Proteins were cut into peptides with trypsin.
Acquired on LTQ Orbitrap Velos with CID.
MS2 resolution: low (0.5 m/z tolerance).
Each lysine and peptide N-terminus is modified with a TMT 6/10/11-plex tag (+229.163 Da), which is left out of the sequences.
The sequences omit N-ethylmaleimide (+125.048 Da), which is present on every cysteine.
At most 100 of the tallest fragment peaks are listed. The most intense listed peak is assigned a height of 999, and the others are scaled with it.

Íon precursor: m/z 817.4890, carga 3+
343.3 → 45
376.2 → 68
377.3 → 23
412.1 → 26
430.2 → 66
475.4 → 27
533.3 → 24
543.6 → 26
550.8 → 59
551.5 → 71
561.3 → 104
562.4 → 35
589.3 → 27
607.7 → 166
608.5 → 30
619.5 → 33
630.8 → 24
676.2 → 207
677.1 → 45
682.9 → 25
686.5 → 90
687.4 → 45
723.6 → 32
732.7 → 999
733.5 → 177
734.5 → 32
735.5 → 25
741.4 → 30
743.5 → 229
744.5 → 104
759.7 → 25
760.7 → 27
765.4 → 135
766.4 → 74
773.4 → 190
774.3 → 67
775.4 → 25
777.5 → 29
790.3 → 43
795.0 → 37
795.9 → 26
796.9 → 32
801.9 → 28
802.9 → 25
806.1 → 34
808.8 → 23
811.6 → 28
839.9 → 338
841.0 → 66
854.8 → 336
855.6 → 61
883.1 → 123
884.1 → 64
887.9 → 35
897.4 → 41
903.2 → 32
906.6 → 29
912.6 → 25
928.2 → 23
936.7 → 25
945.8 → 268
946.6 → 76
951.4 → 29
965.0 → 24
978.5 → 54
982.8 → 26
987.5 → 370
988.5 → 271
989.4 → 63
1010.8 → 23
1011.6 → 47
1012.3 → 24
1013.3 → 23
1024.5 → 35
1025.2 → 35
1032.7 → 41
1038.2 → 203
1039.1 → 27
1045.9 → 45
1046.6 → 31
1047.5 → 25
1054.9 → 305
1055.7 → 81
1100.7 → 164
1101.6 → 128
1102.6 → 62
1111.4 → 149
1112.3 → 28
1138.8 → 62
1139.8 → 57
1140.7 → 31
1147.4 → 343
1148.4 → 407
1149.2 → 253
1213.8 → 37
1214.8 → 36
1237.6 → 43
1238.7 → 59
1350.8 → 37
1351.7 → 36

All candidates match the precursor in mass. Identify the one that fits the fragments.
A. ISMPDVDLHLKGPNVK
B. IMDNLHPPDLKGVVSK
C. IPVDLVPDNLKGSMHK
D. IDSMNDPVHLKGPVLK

(A)
Ion types: b and y; matched: 28 for A, 8 for B, 6 for C and 15 for D.

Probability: 0.99
Fragment ions:
ion	m/z
y9++	732.7
b7	987.5
y11++	839.9
b11++	854.8
y15++	1054.9
y13++	945.8
y5	743.5
y8++ or b10++	676.2
b15++	1038.2
b5	773.4
y7++	607.7
y6 or b8	1100.7
b12++	883.1
b3	561.3
y5 isotope	744.5
y4	686.5
y1	376.2
b5 isotope	774.3
b2	430.2
b1	343.3
y4 isotope	687.4
b9	1237.6
y7	1213.8
b3 isotope	562.4
y2	475.4
a3	533.3
y1 isotope	377.3